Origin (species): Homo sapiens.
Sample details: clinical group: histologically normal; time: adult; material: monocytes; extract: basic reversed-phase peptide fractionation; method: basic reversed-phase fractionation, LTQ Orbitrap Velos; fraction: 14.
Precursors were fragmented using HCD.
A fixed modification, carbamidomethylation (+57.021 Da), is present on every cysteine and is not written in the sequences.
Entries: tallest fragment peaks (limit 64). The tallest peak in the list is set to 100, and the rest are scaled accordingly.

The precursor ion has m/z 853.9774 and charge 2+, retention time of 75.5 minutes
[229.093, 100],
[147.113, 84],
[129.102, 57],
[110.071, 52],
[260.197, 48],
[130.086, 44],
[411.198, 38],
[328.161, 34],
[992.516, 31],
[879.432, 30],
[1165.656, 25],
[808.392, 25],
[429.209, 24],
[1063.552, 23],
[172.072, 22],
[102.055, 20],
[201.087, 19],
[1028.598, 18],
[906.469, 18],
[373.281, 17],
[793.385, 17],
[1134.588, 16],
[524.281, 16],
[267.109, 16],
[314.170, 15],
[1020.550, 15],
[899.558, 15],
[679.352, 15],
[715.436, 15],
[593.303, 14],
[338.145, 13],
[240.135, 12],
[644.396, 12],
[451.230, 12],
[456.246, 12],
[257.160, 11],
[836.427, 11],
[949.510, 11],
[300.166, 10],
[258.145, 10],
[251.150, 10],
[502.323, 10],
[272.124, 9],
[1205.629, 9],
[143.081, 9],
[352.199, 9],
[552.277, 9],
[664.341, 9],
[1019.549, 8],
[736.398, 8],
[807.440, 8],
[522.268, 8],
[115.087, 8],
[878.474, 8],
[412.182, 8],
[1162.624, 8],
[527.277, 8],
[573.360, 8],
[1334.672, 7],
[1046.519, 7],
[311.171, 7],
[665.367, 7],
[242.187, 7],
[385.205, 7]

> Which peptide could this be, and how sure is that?
[Carbamyl]-GAGVTLHEALAAAELLK, 0.99

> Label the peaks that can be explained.
ion	m/z
y1	147.113
y2	260.197
y3	373.281
y4	502.323
y5	573.360
y6	644.396
y7	715.436
y9	899.558
y10	1028.598
y11	1165.656
b2	172.072
b3	229.093
b4	328.161
b5	429.209
b7	679.352
b8	808.392
b9	879.432
b10	992.516
b11	1063.552
b12	1134.588
b13	1205.629
b14	1334.672
y1-H2O	129.102
y1-NH3	130.086
y2-H2O	242.187
b5-H2O	411.198
b6-H2O	524.281
a4	300.166
internal AA-CO	115.087
internal AA	143.081
internal EA	201.087
internal GVT-H2O	240.135
internal LH	251.150
internal GVT	258.145
internal HE	267.109
internal AAE	272.124
internal EAL	314.170
internal HEA	338.145
internal TLH	352.199
internal EALA	385.205
internal LHEA	451.230
Imm-E	102.055
Imm-H	110.071